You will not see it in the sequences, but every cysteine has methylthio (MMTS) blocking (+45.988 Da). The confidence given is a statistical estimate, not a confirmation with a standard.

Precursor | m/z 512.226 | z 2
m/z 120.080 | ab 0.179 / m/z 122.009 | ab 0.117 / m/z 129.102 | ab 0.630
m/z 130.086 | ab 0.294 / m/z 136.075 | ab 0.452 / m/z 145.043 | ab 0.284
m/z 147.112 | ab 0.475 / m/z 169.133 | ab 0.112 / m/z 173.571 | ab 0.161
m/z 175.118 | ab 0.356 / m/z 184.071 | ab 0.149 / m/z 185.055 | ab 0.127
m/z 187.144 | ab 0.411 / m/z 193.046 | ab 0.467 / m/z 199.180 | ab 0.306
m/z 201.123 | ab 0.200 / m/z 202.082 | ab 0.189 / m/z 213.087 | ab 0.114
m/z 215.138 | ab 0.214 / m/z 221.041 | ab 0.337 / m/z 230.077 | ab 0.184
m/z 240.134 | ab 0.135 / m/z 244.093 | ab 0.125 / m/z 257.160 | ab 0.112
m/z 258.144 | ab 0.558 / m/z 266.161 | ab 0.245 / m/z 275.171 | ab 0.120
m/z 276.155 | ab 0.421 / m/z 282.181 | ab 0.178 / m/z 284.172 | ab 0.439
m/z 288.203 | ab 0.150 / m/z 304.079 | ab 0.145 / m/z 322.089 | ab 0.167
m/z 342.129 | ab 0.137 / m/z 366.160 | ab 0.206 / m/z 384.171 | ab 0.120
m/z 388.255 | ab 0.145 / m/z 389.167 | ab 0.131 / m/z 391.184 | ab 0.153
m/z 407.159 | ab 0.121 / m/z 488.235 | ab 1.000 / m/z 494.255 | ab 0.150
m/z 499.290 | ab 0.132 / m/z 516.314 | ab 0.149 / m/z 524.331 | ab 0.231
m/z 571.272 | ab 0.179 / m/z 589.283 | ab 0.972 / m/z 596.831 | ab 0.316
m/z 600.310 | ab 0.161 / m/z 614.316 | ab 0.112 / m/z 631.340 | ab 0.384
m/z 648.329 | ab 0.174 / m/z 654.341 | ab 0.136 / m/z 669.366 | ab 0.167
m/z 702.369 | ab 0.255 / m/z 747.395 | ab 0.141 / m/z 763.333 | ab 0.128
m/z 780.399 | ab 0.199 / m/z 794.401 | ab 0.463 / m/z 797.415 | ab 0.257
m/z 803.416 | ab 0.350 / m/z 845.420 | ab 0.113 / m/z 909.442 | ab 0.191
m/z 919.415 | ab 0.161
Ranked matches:
* CATITPDEK [99%]
PTMs: only the fixed ones
Chemical formula: C41H70N10O16S2
Backbone bonds with an ion: 7 of 8
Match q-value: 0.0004
Protein match: Isocitrate dehydrogenase [NADP] cytoplasmic (Idh1, O88844)
Protein positions: 73-81
Residues whose order the peaks leave open: C1-A2
Peak assignments: {"122.009": "a(1)", "129.102": "y(1)-H2O", "130.086": "y(1)-NH3", "147.112": "y(1)", "193.046": "a(2)", "221.041": "b(2)", "258.144": "y(2)-H2O", "276.155": "y(2)", "304.079": "b(3)-H2O", "322.089": "b(3)", "342.129": "internal-PDE", "391.184": "y(3)", "488.235": "y(4)", "571.272": "y(5)-H2O", "589.283": "y(5)", "702.369": "y(6)", "803.416": "y(7)"}
Another precursor seems to contribute: NDYDQLQK, charge 2, m/z 512.24; its peaks: b(2) 230.077, y(2) 275.171, y(3) 388.255, y(4) 516.314, y(5) 631.340, y(6) 794.401

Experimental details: The material is from Mus musculus. Conditions of this sample: material: lacrimal gland; strain: BALB/c; health: healthy control; time: 38 weeks of age; extract: urea lysate, S-Trap tryptic digest. Proteolysis: trypsin. Instrument: Orbitrap Fusion ETD (fragmentation by HCD).